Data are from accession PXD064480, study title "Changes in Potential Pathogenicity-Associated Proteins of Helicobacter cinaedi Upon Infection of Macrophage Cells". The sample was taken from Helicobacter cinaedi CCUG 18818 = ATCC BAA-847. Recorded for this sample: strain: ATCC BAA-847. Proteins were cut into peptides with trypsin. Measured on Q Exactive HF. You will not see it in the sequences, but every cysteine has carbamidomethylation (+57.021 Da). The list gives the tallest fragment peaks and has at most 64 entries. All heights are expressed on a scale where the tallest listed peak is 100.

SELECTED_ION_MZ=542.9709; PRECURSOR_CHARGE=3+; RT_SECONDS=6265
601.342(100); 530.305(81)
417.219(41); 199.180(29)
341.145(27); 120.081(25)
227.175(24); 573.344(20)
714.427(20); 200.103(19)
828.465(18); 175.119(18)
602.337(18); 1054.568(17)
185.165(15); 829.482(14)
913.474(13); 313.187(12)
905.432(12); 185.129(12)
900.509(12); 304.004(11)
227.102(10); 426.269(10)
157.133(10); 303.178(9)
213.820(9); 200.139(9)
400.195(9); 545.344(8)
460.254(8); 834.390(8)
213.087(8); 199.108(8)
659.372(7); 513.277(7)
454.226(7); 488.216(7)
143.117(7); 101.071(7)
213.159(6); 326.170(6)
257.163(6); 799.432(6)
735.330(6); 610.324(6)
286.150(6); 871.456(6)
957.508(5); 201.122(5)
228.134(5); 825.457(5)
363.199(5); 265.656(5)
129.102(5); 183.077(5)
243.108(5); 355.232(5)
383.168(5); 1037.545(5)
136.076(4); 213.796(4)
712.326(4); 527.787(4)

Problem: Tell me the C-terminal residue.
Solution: R = arginine.

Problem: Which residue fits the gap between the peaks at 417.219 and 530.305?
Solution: The observed gap, 113.086, agrees with the residue mass of leucine or isoleucine (L/I), 113.084.

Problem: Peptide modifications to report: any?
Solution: No, nothing to report.

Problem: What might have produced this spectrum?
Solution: {"ILAQFPENLALNQR": "99%"}

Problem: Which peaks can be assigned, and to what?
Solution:
| m/z | ion |
|---|---|
| 101.071 | imm. Q |
| 120.081 | imm. F |
| 157.133 | LA-CO internal |
| 175.119 | y1 |
| 185.129 | LA internal |
| 199.108 | PE-CO internal |
| 199.180 | a2 |
| 200.103 | AQ internal |
| 200.139 | NL-CO internal |
| 227.102 | PE internal |
| 227.175 | b2 |
| 228.134 | NL internal |
| 243.108 | NQ internal |
| 265.656 | y4^2 |
| 286.150 | y2-NH3 |
| 303.178 | y2 |
| 313.187 | LAQ internal |
| 341.145 | PEN internal |
| 400.195 | y3-NH3 |
| 417.219 | y3 |
| 426.269 | b4 |
| 454.226 | PENL internal |
| 460.254 | LAQF internal |
| 488.216 | FPEN internal |
| 513.277 | y4-NH3 |
| 527.787 | y9^2 |
| 530.305 | y4 |
| 545.344 | a5 |
| 573.344 | b5 |
| 601.342 | y5 |
| 714.427 | y6 |
| 799.432 | b7 |
| 828.465 | y7 |
| 913.474 | b8 |
| 957.508 | y8 |
| 1037.545 | y9-NH3 |
| 1054.568 | y9 |

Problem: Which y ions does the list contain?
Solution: y1, y2, y3, y4, y5, y6, y7, y8 and y9.

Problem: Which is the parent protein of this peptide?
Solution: Isocitrate dehydrogenase [NADP] (HCBAA847_2314, A0AAI8MQD2), residues 45 to 58; the same sequence is also encoded elsewhere (other genes: 1).

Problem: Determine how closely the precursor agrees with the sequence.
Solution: Error in ppm: +1.2 (calculated m/z 542.9703).